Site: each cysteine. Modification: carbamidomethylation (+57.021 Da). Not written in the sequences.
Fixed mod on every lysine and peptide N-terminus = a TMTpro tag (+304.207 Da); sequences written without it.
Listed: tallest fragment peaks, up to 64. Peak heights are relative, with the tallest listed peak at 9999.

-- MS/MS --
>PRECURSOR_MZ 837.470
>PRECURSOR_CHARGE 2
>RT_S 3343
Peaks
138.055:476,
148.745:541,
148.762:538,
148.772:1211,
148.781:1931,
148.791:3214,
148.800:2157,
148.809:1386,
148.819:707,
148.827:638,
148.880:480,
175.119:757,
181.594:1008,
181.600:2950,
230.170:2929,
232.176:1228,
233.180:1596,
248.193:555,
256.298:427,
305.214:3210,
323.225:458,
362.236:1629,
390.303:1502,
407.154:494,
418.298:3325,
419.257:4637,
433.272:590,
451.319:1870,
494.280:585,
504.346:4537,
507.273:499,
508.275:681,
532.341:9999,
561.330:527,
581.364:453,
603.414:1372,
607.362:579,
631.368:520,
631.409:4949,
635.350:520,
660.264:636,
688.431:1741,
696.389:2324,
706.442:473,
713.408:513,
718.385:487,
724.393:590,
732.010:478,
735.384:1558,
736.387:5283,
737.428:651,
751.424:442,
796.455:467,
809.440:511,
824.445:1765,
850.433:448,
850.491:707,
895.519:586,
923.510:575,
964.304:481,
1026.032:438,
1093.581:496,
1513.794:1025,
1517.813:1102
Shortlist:
  IYDQVQS[Formyl]GK (prob. 0.40)
  another sequence or form (prob. 0.60)
Observed mass: 1672.925 Da
Interpreted peaks:
305.214  cleaved tag
390.303  a1
418.298  b1
451.319  y1
581.364  b2
696.389  b3
751.424  y4
796.455  a4
824.445  b4
850.491  y5
895.519  a5
923.510  b5
1093.581  y7

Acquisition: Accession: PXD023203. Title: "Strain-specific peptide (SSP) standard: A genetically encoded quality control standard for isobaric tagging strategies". Sample source (organism): Mus musculus. Recorded for this sample: material: liver; mixed channels: liver from 8 mouse strains (129S1/SvImJ, A/J, C57BL/6J, CAST/EiJ, NOD/ShiLtJ, NZO/HlLtJ, PWK/PhJ, WSB/EiJ). Proteins were subjected to digestion with trypsin. Setup: Orbitrap Eclipse, HCD.